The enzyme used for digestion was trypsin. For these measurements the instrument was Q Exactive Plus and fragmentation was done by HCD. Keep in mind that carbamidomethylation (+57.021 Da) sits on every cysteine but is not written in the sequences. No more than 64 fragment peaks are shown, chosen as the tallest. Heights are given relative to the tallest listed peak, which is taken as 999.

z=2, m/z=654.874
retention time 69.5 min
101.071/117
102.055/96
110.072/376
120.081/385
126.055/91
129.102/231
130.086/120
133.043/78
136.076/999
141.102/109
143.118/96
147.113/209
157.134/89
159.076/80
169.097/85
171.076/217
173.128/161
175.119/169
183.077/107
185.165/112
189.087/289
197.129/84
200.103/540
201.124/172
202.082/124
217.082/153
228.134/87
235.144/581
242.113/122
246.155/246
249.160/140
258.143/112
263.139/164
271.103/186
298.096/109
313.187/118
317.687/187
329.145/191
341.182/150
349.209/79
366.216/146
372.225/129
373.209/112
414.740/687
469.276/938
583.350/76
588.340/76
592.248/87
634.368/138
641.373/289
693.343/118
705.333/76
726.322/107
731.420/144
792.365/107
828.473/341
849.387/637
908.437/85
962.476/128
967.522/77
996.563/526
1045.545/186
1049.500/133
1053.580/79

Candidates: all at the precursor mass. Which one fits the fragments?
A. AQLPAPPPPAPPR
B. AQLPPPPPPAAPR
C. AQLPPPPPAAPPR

Candidate A. The counts of b and y ions that match are 10 for A, 4 for B and 4 for C.

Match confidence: 99%
Peak labels: 414.74 [y_8^2+]; 200.10 [b_2]; 996.56 [y_10]; 828.47 [y_8]; 317.69 [y_6^2+]; 175.12 [y_1]; 366.22 [y_7^2+]; 731.42 [y_7]; 634.37 [y_6]; 313.19 [b_3]; 101.07 [imm(Q)]; 183.08 [b_2-NH3]
Likely also present: TSASIGSLCADAR [z=2] - 189.09 [b_2]; 246.16 [y_2]; 592.25 [y_5]; 705.33 [y_6]; 792.37 [y_7]; 849.39 [y_8]; 962.48 [y_9]; 1049.50 [y_10]